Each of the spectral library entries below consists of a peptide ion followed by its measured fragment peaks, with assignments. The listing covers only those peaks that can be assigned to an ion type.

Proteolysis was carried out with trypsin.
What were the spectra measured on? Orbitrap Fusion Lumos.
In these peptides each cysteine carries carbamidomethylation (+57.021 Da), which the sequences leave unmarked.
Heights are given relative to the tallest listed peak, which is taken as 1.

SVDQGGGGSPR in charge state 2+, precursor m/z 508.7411
101.071|0.02 imm Q
159.112|0.82 a_2
175.118|0.04 y_1
187.107|0.28 b_2
215.102|0.02 internal VD
216.097|0.01 internal DQ-28
244.092|0.17 internal DQ
255.145|0.07 y_2-17
272.171|0.23 y_2
284.124|0.01 b_3-18
301.114|0.03 internal DQG
302.134|0.10 b_3
358.176|0.01 y_8^2
359.205|0.02 y_3
406.681|0.01 y_9-18^2
412.183|0.01 b_4-18
416.226|0.07 y_4
473.246|0.12 y_5
487.213|0.01 b_5
530.267|0.28 y_6
569.276|0.01 y_7-18
570.266|0.02 y_7-17
587.288|1.00 y_7
697.335|0.13 y_8-18
698.320|0.16 y_8-17
715.346|0.32 y_8
812.367|0.03 y_9-18
813.349|0.13 y_9-17
830.372|0.79 y_9
Match confidence: 99%